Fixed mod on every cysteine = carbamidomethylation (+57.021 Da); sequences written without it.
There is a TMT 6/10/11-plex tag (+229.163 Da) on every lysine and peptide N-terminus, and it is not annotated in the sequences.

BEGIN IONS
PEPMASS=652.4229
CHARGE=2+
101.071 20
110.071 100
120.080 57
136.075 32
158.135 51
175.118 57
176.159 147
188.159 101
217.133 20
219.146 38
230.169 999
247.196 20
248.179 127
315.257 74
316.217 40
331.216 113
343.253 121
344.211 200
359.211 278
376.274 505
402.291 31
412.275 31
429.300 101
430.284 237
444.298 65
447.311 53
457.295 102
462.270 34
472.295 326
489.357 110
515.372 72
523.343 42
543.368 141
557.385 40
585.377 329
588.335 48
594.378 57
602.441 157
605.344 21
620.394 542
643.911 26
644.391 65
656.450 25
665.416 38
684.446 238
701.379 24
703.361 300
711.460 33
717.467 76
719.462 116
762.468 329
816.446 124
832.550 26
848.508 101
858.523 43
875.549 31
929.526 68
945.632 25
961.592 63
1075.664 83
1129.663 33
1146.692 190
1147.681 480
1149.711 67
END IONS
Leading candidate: ELIVPFK (0.99)
Mods: only the fixed ones; Elemental formula: C58[13C]8H108N10[15N]2O14; Calculated mass: 1302.8317 Da; From protein: peptidylprolyl isomerase (NEMVEDRAFT_v1g162983, A7RUV7); Location: 105-111; Taxon: Nematostella vectensis; Order not shown by the fragments: none
Identified fragments:
120.080	imm F
230.169	cleaved tag
331.216	a1
359.211	b1
376.274	y1
444.298	a2
472.295	b2
523.343	y2
557.385	a3
585.377	b3
620.394	y3
643.911	parent-NH3 2+
656.450	a4
684.446	b4
719.462	y4
832.550	y5
945.632	y6

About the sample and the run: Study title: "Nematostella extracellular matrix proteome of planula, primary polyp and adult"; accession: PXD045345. The specimen is from Nematostella vectensis. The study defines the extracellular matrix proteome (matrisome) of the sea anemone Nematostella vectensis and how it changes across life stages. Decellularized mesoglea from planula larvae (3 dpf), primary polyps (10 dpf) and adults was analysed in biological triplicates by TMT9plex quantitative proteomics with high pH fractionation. Digestion of the proteins employed trypsin. Measurements were performed with Q Exactive as the instrument.